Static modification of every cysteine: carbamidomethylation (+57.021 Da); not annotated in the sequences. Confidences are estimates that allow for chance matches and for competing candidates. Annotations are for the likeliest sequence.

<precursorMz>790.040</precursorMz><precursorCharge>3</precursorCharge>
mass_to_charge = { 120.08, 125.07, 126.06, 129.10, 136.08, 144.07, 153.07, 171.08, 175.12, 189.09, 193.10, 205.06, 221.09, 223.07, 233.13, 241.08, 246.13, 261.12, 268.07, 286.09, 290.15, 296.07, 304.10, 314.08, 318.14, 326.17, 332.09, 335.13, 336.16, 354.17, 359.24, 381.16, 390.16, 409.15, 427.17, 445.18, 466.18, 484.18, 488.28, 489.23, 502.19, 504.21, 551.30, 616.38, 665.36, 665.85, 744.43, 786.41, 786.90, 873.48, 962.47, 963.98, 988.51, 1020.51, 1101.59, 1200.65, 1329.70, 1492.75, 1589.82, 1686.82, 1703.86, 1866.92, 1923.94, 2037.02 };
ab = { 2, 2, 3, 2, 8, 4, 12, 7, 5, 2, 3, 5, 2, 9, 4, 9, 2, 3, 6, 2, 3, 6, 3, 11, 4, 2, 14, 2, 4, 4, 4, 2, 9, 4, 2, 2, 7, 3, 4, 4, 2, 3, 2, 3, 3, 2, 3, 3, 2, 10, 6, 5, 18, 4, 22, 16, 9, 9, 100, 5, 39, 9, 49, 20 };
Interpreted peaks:
175.12,y1+
359.24,y3+
488.28,y4+
616.38,y5+
744.43,y6+
873.48,y7+
988.51,y8+
1101.59,y9+
551.30,y9++
1200.65,y10+
1329.70,y11+
665.36,y11++
1492.75,y12+
1589.82,y13+
1703.86,y14+
1866.92,y15+
1923.94,y16+
962.47,y16++
2037.02,y17+
332.09,b2+
445.18,b3+
502.19,b4+
786.41,y13-H2O++
786.90,y13-NH3++
1686.82,y14-NH3+
314.08,b2-H2O+
427.17,b3-H2O+
484.18,b4-H2O+
144.07,a1+
304.10,a2+
193.10,GY-CO internal
221.09,GY internal
233.13,PY-CO internal
261.12,PY internal
335.13,GYN internal
390.16,PYE internal
489.23,PYEV internal
504.21,NPYE internal
136.08,imm Y
Candidate peptides:
* (ac)-ECLGYNPYEVLDEQKEAIR (prob. 80%)
* anything else (prob. 20%)

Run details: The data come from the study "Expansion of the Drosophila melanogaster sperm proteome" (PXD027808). The biological source of the sample is Drosophila melanogaster. Conditions of this sample: strain: w1118; material: sperm from seminal vesicles; time: 7 days old; medium: cornmeal medium. The peptides result from digestion with trypsin. MS instrument: Q Exactive.